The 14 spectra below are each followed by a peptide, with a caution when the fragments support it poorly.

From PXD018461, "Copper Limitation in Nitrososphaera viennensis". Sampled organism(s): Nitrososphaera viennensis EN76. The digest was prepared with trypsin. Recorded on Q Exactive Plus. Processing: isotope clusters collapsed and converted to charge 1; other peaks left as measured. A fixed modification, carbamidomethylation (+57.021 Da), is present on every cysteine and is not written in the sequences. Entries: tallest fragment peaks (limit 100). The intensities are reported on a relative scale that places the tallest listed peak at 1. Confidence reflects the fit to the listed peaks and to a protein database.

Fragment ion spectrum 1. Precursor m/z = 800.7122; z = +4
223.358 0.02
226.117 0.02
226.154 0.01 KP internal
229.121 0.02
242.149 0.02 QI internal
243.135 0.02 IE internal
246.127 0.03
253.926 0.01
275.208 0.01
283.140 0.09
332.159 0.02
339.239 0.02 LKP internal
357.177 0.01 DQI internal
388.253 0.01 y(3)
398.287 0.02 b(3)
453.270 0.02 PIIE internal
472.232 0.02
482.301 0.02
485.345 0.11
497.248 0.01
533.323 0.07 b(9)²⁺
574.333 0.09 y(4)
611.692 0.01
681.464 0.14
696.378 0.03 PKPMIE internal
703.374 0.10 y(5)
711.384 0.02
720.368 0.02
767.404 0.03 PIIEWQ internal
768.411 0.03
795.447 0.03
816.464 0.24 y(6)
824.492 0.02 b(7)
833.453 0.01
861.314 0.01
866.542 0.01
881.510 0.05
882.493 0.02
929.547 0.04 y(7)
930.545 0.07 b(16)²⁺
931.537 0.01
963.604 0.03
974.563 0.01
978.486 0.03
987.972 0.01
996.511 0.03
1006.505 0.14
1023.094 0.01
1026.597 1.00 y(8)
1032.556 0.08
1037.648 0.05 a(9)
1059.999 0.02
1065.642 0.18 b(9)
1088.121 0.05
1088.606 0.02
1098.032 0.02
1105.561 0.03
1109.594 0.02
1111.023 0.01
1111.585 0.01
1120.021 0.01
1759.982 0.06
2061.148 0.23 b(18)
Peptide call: RLKPLTDQIPKPMIEVSNLPIIEWQIK (probable, 90%)
Intensity explained: 63%

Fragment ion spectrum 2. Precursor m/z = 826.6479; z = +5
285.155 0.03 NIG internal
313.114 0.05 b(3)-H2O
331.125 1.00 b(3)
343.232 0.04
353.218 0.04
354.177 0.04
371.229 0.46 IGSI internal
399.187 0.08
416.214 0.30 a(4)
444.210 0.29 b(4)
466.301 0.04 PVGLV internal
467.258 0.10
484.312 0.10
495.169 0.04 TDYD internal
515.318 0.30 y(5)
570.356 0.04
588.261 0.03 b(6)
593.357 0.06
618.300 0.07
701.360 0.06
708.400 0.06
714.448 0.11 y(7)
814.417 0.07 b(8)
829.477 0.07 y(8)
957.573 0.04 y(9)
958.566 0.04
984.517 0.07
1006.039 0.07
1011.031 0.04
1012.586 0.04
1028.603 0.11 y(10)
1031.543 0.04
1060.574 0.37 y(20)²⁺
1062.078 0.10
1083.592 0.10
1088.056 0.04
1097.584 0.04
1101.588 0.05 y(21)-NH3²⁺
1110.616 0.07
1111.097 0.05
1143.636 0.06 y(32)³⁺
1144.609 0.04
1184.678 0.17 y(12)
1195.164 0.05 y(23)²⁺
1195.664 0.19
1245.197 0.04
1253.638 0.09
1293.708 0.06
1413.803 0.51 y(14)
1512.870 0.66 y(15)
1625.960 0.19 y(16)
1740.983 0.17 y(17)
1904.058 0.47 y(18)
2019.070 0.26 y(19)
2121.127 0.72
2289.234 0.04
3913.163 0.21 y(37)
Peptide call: SENIGSIIIMDKDKPVGLVTDYDIVTQGVAKDAKPSALK (confident, 99%)
Intensity explained: 70%

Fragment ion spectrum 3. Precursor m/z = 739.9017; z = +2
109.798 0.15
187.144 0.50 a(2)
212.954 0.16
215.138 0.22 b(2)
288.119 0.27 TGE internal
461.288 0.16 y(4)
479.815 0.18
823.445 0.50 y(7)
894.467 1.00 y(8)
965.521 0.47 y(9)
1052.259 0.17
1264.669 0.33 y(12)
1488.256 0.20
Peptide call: ITGELAAQYASARK (probable, 90%)
Intensity explained: 80%

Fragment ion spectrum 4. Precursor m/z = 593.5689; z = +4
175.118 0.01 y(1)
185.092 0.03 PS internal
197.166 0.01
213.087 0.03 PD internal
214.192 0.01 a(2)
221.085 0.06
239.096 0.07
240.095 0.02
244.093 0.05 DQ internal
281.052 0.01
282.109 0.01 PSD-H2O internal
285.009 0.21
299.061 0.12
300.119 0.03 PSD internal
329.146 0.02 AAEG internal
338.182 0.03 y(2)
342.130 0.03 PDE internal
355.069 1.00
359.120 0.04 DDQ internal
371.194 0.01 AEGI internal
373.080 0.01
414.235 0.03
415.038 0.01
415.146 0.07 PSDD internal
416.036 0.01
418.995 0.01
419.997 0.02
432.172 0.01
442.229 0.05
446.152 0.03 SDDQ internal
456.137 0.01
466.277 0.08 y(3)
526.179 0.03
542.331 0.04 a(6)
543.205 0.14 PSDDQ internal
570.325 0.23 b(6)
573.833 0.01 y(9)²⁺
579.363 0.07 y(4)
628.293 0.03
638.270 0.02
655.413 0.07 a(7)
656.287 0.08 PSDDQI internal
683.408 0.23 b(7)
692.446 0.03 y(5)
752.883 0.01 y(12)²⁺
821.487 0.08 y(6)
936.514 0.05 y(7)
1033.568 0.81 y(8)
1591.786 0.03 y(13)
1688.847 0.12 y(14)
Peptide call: KIAAEGIPSDDQIPDELIKYR (confident, 99%)
Intensity explained: 59%

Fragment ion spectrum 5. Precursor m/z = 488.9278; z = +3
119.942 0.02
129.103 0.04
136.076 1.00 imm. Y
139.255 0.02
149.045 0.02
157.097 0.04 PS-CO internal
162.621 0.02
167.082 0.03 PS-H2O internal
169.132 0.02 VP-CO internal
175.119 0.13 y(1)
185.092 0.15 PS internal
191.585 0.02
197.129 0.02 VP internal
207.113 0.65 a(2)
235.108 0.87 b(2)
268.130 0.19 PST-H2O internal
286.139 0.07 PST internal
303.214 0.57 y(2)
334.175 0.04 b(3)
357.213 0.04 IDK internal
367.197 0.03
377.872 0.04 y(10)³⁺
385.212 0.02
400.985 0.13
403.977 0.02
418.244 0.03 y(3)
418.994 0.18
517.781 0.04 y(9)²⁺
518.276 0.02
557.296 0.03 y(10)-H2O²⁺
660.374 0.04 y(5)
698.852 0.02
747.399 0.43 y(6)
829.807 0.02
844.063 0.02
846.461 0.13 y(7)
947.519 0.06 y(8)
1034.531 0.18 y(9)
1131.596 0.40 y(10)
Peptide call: YAVPSTVSEIDKR (confident, 99%)
Intensity explained: 90%

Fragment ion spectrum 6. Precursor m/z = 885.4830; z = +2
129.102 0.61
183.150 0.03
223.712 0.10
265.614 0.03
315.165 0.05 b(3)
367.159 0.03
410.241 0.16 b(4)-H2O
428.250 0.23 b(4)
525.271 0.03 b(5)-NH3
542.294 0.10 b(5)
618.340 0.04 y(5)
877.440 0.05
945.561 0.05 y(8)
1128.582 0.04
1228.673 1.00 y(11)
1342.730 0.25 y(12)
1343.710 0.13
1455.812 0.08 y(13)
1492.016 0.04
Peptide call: GEKLNPDATLLLCVAR (probable, 90%)
Intensity explained: 65%

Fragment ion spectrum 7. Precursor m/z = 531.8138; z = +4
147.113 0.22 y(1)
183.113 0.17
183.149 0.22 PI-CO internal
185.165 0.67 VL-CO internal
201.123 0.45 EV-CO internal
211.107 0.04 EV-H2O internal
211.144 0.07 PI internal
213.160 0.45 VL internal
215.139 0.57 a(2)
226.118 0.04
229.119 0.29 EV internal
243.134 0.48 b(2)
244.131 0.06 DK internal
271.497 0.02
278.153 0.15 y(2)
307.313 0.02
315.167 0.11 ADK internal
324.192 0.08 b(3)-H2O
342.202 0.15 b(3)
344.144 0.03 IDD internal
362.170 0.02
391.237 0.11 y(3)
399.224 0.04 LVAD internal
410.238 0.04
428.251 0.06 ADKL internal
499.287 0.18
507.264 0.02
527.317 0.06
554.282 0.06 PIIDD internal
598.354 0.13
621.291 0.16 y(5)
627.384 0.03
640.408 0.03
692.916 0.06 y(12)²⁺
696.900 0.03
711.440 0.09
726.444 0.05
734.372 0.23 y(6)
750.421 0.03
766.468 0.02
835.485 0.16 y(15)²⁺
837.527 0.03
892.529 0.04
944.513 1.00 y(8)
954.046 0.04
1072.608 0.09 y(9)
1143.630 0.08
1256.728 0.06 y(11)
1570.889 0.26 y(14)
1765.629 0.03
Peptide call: IEVLVADKLAKPIIDDIMK (confident, 99%)
Intensity explained: 84%

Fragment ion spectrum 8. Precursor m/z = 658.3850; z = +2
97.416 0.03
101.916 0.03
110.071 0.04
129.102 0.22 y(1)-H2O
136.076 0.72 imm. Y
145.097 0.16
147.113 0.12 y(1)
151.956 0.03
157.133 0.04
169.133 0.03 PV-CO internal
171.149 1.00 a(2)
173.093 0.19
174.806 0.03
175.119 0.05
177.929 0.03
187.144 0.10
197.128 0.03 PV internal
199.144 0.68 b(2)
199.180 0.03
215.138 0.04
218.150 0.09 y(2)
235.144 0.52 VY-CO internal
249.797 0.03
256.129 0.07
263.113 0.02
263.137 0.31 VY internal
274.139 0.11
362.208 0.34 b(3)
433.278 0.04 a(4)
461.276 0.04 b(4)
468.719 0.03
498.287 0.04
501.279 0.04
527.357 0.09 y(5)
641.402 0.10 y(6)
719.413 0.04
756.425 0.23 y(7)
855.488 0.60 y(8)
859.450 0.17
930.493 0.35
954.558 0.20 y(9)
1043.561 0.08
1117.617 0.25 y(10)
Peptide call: VVYVVDNPVIAK (confident, 99%)
Intensity explained: 76%

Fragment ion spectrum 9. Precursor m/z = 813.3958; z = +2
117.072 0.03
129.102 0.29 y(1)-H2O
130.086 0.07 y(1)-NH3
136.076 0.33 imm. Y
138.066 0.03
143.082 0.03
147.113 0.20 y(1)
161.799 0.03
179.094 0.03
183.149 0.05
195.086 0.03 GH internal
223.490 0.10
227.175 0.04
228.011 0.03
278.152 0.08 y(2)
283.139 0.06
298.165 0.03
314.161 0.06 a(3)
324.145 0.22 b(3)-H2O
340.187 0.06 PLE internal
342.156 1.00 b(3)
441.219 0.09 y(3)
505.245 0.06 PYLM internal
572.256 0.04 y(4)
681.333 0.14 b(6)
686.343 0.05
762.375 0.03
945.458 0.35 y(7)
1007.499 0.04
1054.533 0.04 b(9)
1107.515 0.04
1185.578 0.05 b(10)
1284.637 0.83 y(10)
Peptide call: FGHPLEPYLMYMK (confident, 99%)
Intensity explained: 87%

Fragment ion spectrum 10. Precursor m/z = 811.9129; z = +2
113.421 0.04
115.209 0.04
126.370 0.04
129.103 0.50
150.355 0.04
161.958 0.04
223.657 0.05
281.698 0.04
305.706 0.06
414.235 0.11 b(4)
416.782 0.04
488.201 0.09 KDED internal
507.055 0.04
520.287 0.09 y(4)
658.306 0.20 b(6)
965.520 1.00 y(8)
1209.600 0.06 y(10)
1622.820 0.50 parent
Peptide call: GLKDEDPGKYPFTR (possible, 60%)

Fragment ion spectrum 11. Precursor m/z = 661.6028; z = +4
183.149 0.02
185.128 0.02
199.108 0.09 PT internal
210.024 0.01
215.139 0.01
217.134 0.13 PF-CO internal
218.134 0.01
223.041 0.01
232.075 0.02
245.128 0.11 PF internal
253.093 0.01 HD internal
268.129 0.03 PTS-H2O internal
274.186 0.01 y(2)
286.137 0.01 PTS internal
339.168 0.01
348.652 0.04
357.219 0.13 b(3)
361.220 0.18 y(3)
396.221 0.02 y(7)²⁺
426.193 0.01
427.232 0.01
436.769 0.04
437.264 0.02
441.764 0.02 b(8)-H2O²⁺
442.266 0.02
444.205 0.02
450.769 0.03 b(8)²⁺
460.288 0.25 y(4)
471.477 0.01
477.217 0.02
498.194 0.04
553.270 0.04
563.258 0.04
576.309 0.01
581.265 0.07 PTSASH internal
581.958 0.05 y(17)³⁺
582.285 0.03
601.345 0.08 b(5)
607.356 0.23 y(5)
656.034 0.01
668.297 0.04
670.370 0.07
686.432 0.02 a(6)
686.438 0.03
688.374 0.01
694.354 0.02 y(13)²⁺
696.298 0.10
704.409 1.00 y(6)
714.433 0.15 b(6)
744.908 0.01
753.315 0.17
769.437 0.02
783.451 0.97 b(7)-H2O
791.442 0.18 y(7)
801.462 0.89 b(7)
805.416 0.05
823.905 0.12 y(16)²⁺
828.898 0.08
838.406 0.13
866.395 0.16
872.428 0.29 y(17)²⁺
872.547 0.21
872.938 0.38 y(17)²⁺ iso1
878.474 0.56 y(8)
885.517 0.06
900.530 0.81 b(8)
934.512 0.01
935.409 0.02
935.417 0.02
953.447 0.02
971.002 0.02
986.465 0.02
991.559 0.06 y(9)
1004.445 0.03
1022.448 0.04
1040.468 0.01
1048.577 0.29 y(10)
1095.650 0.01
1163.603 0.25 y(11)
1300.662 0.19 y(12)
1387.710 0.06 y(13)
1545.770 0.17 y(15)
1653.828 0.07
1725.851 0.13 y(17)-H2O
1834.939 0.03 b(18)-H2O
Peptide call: LSRPFLSVPTSASHDGISSPFVSVR (confident, 99%)
Intensity explained: 81%

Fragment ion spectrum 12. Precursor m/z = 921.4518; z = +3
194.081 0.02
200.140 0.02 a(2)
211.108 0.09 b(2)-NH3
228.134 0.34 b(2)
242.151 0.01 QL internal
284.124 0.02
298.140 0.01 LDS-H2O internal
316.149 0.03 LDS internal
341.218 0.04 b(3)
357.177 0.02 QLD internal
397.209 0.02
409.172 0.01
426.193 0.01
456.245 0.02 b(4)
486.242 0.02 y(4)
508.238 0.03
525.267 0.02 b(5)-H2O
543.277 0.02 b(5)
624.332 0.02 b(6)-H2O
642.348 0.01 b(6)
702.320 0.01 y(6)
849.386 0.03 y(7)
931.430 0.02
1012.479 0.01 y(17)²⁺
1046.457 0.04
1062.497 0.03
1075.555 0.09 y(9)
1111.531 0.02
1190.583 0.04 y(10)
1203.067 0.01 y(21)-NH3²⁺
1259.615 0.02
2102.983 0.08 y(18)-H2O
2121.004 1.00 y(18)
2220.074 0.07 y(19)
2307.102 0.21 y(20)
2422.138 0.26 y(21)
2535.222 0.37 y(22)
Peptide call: VQLDSVPSTCTRLDDLLFSESHSR (probable, 90%)
Intensity explained: 92%

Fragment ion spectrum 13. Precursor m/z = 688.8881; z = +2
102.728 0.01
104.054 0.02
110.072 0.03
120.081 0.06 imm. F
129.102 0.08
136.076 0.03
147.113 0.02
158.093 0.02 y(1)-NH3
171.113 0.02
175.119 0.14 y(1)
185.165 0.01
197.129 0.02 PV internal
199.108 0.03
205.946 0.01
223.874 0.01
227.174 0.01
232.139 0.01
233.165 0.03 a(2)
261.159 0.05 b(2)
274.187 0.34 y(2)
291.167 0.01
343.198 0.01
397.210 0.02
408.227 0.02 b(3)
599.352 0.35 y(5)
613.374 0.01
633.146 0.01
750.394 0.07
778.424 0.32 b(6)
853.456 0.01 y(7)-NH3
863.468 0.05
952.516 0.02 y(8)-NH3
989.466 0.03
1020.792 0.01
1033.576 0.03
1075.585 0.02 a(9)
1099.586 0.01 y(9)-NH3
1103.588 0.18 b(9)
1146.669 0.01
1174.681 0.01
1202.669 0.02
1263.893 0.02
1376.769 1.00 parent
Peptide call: LFFVRDPVEVR (confident, 99%)
Intensity explained: 81%

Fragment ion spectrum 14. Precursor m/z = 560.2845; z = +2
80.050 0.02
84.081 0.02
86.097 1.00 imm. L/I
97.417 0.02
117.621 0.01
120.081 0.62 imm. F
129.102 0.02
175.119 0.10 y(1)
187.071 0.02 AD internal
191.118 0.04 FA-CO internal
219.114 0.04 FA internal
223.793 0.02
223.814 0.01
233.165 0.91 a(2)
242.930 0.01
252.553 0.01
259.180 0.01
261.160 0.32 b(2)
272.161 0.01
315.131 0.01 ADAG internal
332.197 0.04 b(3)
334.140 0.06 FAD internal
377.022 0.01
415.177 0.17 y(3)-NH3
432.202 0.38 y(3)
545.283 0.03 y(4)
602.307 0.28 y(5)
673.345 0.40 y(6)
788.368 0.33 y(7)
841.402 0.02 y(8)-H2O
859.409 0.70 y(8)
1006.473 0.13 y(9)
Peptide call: IFADAGIPCR (confident, 99%)
Intensity explained: 97%